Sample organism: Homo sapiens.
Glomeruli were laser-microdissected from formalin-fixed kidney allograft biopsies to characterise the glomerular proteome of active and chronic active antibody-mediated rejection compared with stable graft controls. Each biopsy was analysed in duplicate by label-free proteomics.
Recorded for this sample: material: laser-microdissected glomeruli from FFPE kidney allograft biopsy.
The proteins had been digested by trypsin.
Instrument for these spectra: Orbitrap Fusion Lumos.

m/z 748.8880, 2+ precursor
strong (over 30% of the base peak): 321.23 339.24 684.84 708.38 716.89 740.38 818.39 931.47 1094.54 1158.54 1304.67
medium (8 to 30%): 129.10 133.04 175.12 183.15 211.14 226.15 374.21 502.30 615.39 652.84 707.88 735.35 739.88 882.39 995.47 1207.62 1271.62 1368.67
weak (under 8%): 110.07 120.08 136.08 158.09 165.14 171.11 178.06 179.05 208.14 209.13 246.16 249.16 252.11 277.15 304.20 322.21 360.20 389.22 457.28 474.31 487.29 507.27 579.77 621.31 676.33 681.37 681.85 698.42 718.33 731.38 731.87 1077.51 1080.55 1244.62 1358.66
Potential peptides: {"KPIYLM[+15.9949]NNFNAR": "99%"}
PTMs: oxidation on M6
Calculated mass: 1495.7606 Da
Mass error: +0.6 ppm
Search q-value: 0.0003
Protein match: Keratin, type I cytoskeletal 39 (KRT39, Q6A163)
Position in protein: 68-79
Residues the ladder does not order: none
Annotated peaks: {"175.12": "y1 +R", "246.16": "y2 +A", "360.20": "y3 +N", "507.27": "y4 +F", "621.31": "y5 +N", "735.35": "y6 +N", "882.39": "y7 +M[+15.9949]", "995.47": "y8 +L", "1158.54": "y9 +Y", "579.77": "y9(2+)", "1271.62": "y10 +I", "1368.67": "y11 +P", "684.84": "y11(2+)", "226.15": "b2 +KP", "339.24": "b3 +I", "502.30": "b4 +Y", "615.39": "b5 +L", "158.09": "y1-17", "718.33": "y6-17", "818.39": "y7-64", "931.47": "y8-64", "1094.54": "y9-64", "1207.62": "y10-64", "1304.67": "y11-64", "652.84": "y11-64(2+)", "676.33": "y11-17(2+)", "208.14": "b2-18", "209.13": "b2-17", "321.23": "b3-18", "322.21": "b3-17", "698.42": "b6-64", "474.31": "a4", "716.89": "parent-64(2+)", "739.88": "parent-18(2+)", "740.38": "parent-17(2+)", "183.15": "int PI-28", "211.14": "int PI", "249.16": "int IY-28", "277.15": "int IY", "374.21": "int PIY", "487.29": "int PIYL", "120.08": "imm. F", "136.08": "imm. Y"}